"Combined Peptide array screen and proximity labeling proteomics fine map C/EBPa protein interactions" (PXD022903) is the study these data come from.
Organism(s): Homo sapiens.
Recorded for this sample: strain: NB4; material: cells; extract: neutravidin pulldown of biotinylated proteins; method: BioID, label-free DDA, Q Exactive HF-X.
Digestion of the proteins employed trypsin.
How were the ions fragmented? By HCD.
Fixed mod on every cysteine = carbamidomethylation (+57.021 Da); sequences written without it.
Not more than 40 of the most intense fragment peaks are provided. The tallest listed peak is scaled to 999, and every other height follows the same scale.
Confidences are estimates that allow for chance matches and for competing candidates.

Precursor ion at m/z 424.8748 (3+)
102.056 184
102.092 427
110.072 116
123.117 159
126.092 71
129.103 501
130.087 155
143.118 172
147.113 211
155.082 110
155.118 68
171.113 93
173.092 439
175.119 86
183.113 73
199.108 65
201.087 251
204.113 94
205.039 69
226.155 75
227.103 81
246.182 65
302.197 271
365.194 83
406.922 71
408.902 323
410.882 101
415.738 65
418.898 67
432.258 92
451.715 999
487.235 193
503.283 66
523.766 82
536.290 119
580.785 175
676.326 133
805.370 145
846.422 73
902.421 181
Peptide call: AEVAPEEDERK
Match confidence: very high, 99%
Not ruled out: none in contention
Mods: none; Precursor mass error: +2.5 ppm; Intensity explained: 57%; Backbone bonds with an ion: 7 of 10; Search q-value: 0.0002; From protein: Cyclic AMP-dependent transcription factor ATF-3 (ATF3, P18847); Position in protein: 79-89; Organism: Homo sapiens
Fragment assignments: 147.113 is y1, 432.258 is y3, 676.326 is y5, 805.370 is y6, 902.421 is y7, 451.715 is y7^2, 487.235 is y8^2, 201.087 is b2, 129.103 is y1-18, 130.087 is y1-17, 173.092 is a2, 143.118 is internal-VA-28, 171.113 is internal-VA, 199.108 is internal-PE-28, 227.103 is internal-PE, 102.056 is imm(E)